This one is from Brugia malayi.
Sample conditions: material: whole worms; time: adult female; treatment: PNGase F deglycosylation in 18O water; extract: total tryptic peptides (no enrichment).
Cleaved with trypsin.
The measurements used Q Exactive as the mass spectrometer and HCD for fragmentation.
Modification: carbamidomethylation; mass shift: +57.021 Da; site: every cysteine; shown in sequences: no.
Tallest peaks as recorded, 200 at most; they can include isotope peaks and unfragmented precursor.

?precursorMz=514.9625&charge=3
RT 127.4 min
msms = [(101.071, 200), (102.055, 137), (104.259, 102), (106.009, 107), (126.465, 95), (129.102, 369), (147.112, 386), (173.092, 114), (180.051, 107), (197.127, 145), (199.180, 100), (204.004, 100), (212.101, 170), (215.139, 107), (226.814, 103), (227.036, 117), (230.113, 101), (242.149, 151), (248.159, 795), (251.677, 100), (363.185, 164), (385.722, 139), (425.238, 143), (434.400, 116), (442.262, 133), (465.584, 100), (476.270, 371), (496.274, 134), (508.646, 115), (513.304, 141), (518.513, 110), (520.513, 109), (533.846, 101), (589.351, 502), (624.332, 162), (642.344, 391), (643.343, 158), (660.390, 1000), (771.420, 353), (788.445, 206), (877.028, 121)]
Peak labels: 101.071 -> a1 | 102.055 -> E immonium | 129.102 -> y1-H2O | 147.112 -> y1 | 173.092 -> y3-H2O++ | 197.127 -> internal TL-H2O | 212.101 -> b2-H2O | 215.139 -> internal TL | 230.113 -> b2 | 242.149 -> internal LQ | 248.159 -> y2 | 363.185 -> y3 | 385.722 -> y7-H2O++ | 425.238 -> b4-NH3 | 442.262 -> b4 | 476.270 -> y4 | 496.274 -> b5-NH3 | 513.304 -> b5 | 589.351 -> y5 | 624.332 -> b6-H2O | 642.344 -> b6 | 643.343 -> b6 M+1 | 660.390 -> y6 | 771.420 -> y7-NH3 | 788.445 -> y7
Candidate peptides:
#1 QTLVAELQALLDTK (confident, 99%)
Modified residues: none
Chemical formula: C68H119N17O23
Theoretical neutral mass: 1541.8665 Da
Error: -0.5 ppm
Intensity explained: 80%
Backbone bonds with an ion: 11 of 13
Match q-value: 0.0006
Protein: BMA-IFB-1, isoform b (bma-ifb-1, A0A0J9XVJ6)
Position in protein: 401-414
Organism: Brugia malayi
Observed mass: 1541.866 Da
Specificity: one end was not made by the enzyme